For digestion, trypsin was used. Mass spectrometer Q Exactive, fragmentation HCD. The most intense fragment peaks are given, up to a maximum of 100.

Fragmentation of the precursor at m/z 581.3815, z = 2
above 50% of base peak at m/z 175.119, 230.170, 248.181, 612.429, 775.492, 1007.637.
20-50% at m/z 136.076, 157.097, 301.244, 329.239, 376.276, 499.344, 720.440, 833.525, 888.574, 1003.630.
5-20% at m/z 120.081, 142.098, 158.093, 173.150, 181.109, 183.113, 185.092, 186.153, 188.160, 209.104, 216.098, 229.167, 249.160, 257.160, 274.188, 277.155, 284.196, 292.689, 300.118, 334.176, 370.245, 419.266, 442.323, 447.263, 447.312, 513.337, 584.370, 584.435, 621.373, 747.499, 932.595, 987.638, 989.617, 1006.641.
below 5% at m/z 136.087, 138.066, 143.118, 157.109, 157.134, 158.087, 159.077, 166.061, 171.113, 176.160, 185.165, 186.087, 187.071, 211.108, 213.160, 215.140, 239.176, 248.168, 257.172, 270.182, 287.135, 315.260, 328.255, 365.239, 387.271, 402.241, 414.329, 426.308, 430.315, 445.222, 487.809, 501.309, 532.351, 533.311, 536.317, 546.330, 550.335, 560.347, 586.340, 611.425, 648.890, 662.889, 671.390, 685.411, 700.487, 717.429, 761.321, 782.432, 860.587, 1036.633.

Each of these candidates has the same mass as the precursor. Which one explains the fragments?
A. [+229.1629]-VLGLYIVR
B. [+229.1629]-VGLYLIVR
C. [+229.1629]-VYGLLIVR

A fits best.

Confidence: 0.99
Assignments: y1+ 175.119 | y2+ 274.188 | y3+ 387.271 | y4+ 550.335 | y6+ 720.440 | y7+ 833.525 | b1+ 329.239 | b2+ 442.323 | b3+ 499.344 | b4+ 612.429 | b5+ 775.492 | b6+ 888.574 | b7+ 987.638 | y1-H2O+ 157.109 | y1-NH3+ 158.093 | y2-NH3+ 257.160 | y3-NH3+ 370.245 | y4-NH3+ 533.311 | a1+ 301.244 | a2+ 414.329 | a4+ 584.435 | a5+ 747.499 | a6+ 860.587 | internal LG-CO 143.118 | internal LG 171.113 | internal IV-CO 185.165 | internal IV 213.160 | internal LY-CO 249.160 | internal LY 277.155 | internal LGL 284.196 | internal GLY 334.176 | internal LGLY 447.263 | Y immonium 136.076 | whole tag 230.170